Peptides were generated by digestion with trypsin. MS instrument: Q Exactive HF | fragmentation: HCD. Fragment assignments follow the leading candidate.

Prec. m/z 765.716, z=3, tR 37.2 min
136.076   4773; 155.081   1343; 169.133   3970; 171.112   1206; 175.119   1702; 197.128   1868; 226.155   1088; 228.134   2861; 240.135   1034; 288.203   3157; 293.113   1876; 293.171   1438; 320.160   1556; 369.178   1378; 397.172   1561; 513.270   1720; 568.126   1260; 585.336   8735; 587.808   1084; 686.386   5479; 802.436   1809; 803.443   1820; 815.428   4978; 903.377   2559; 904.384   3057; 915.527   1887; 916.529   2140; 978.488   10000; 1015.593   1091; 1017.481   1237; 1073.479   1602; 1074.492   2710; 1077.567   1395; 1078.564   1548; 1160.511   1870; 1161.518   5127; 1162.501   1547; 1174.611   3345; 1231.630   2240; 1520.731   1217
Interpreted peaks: 175.119 y1 +R, 288.203 y2 +I, 585.336 y5 +PAE, 293.171 y5 2+, 686.386 y6 +T, 815.428 y7 +E, 978.488 y8 +Y, 1077.567 y9 +V, 1174.611 y10 +P, 587.808 y10 2+, 1231.630 y11 +G, 1520.731 y14 +GMT, 228.134 b2 +VQ, 513.270 b5 +EGV, 397.172 b4-NH3, 155.081 internal GP, 169.133 internal PV-CO, 197.128 internal PV, 293.113 internal YE, 320.160 internal GVY, 136.076 imm(Y), 1078.564 y9 M+1
Top hit: VQEGVYVGMTGPVYETPAEIR 99%
Chemical formula: C102H159N25O33S
Share of listed intensity explained: 66%
Measured neutral mass: 2294.126 Da
Order not shown by the fragments: V1-Q2, E3-V5, Y6-V7, G8-T10, P17-E19